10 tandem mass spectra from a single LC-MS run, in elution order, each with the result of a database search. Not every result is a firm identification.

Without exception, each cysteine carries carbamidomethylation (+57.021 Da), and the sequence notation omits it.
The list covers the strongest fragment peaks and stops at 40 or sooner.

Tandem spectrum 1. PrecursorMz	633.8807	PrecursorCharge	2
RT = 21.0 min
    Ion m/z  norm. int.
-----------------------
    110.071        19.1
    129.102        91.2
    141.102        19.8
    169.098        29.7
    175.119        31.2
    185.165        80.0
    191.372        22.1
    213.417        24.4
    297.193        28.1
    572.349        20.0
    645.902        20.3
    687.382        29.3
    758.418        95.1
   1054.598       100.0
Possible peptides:
1) IVPAKADAAAALR	90%
Marked peaks: y1 = 175.119, y6 = 572.349, y7 = 687.382, y8 = 758.418, y11 = 1054.598, a2 = 185.165, int PA-CO = 141.102, int PA = 169.098, int PAK = 297.193

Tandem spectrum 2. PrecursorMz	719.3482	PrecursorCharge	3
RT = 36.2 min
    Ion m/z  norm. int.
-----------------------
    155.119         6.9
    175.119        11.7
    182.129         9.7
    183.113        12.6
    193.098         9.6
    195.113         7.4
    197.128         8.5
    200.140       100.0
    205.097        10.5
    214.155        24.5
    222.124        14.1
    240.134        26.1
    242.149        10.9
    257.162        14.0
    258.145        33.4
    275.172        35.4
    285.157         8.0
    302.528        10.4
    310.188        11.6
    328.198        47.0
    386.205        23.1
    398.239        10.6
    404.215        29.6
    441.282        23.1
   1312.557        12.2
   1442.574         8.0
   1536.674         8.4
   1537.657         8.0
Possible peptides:
1) AKQLGYDNFDRDLTDEQK	90%
Marked peaks: y2 = 275.172, y3 = 404.215, b2 = 200.140, b3 = 328.198, b4 = 441.282, y2-H2O = 257.162, y2-NH3 = 258.145, y3-H2O = 386.205, b2-H2O = 182.129, b2-NH3 = 183.113, b3-H2O = 310.188, int QL-CO = 214.155, int QL = 242.149

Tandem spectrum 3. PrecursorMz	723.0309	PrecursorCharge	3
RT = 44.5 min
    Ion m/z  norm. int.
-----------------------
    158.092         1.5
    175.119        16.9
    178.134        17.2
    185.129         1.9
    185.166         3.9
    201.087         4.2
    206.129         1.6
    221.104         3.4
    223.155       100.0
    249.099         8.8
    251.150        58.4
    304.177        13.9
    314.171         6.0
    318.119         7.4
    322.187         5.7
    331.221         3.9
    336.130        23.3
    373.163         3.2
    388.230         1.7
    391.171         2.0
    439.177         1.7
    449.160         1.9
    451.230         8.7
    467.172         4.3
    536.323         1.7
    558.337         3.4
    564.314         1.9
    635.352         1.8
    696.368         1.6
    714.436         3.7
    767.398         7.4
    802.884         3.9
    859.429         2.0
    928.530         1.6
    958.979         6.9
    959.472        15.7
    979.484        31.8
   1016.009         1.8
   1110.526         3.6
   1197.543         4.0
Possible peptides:
1) HIAEIASASDEDVDRAVAAAR	99%
Marked peaks: y1 = 175.119, y4 = 388.230, y6 = 558.337, y7 = 714.436, y9 = 928.530, y19++ = 958.979, b2 = 251.150, b3 = 322.187, b4 = 451.230, b5 = 564.314, b6 = 635.352, y1-NH3 = 158.092, b3-H2O = 304.177, a2 = 223.155, a5 = 536.323, int IA = 185.129, int AE = 201.087, int IAE = 314.171

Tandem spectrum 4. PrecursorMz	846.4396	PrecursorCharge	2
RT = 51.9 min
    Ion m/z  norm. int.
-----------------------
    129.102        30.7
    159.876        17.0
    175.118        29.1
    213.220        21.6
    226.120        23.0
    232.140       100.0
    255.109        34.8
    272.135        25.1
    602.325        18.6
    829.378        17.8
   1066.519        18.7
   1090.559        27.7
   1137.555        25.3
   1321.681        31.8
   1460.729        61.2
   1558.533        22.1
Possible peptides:
1) DRVALAAYTEIQEGR	99%
Marked peaks: y1 = 175.118, y2 = 232.140, y5 = 602.325, y9 = 1066.519, y10 = 1137.555, y12 = 1321.681, b2 = 272.135, b10 = 1090.559, b13 = 1460.729, b2-NH3 = 255.109

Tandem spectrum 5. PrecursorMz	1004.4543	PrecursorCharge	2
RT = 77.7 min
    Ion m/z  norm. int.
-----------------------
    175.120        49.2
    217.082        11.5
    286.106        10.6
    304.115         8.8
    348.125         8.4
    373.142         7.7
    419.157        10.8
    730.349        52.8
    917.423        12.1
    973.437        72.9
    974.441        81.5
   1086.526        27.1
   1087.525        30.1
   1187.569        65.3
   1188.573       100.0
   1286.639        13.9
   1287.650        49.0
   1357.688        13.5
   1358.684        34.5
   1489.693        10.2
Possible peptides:
1) TDSSEMAVTIGADGFSYTR	99%
Marked peaks: y1 = 175.120, y6 = 730.349, y9 = 973.437, y10 = 1086.526, y11 = 1187.569, y12 = 1286.639, y13 = 1357.688, b2 = 217.082, b3 = 304.115, b3-H2O = 286.106, int SEM = 348.125, int SEMA = 419.157, y9 iso1 = 974.441, y10 iso1 = 1087.525

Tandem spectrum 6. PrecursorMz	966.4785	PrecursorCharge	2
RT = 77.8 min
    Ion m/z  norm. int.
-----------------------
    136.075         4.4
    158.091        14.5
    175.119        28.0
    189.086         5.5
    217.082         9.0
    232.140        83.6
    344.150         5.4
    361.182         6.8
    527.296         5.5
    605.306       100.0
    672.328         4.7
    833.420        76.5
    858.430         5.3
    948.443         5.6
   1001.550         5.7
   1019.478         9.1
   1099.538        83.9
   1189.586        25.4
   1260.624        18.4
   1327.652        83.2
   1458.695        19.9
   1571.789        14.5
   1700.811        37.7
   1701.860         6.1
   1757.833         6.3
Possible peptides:
1) SEEGLRAGLADLDMIEGR	99%
Marked peaks: y1 = 175.119, y2 = 232.140, y3 = 361.182, y5 = 605.306, y7 = 833.420, y8 = 948.443, y9 = 1019.478, y11 = 1189.586, y12 = 1260.624, y16++ = 858.430, b2 = 217.082, b6 = 672.328, b11 = 1099.538, b13 = 1327.652, b14 = 1458.695, b15 = 1571.789, b16 = 1700.811, b17 = 1757.833, y1-NH3 = 158.091, a2 = 189.086

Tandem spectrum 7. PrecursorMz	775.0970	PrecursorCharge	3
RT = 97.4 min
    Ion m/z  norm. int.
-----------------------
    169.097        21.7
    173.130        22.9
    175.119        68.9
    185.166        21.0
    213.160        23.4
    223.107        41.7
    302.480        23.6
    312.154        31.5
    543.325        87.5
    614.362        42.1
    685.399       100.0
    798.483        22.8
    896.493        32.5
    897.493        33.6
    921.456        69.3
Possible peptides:
1) FSPVDLPSVPATSVQLAAGTPLR	60%
Marked peaks: y1 = 175.119, y5 = 543.325, y6 = 614.362, y7 = 685.399, y8 = 798.483, int PA = 169.097, int PVD = 312.154

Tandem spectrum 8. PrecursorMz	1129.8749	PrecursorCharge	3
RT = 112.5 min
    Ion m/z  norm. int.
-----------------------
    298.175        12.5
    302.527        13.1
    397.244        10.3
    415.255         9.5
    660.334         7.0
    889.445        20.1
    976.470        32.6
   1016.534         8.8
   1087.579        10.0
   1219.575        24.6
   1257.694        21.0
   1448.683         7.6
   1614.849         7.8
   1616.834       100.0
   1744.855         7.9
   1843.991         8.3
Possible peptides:
1) EGGLTLEEIASGPASAAWAQTQGWSGATGEDLAR	60%
Marked peaks: y6 = 660.334, y9 = 889.445, y10 = 976.470, y12 = 1219.575, y14 = 1448.683

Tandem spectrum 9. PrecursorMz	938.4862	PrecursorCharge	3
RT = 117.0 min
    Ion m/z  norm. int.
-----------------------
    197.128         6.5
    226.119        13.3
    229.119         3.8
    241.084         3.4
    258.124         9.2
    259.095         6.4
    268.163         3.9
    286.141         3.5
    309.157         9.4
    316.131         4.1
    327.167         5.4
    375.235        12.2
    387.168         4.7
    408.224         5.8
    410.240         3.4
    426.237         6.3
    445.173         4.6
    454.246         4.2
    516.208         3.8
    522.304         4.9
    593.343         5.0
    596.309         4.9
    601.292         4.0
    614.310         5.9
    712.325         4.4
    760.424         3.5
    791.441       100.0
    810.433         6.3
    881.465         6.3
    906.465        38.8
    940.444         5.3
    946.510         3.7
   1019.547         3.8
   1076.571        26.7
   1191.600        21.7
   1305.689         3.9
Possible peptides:
1) ALPGATVSTPVAWEELDGLDPTAFTVR	90%
Marked peaks: y3 = 375.235, y4 = 522.304, y5 = 593.343, y7 = 791.441, y8 = 906.465, y9 = 1019.547, y10 = 1076.571, y11 = 1191.600, y11++ = 596.309, b5 = 410.240, int PV = 197.128, int PGA = 226.119, int LD = 229.119, int EE-H2O = 241.084, int AW = 258.124, int EE = 259.095, int LPG = 268.163, int STP = 286.141, int WE = 316.131, int PGAT = 327.167, int AWE = 387.168, int PGATV = 426.237, int WEE = 445.173, int PVAW = 454.246, int AWEE = 516.208, int PVAWEE = 712.325

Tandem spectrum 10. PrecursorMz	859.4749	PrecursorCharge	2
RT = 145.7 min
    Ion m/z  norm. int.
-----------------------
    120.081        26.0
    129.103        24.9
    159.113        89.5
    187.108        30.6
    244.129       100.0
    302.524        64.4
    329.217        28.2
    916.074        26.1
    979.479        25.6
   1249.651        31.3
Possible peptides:
1) SVGLLAVVDDILSAAM[Oxidation]K	60%
Marked peaks: y9 = 979.479, b2 = 187.108, b3 = 244.129, y1-H2O = 129.103, a2 = 159.113

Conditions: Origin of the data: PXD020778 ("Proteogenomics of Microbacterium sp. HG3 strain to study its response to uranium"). Sample organism: Microbacterium sp. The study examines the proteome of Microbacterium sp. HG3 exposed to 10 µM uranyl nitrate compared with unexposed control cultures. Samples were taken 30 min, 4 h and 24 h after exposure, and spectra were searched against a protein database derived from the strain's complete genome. Proteins were digested with trypsin. Data were collected on Q Exactive HF.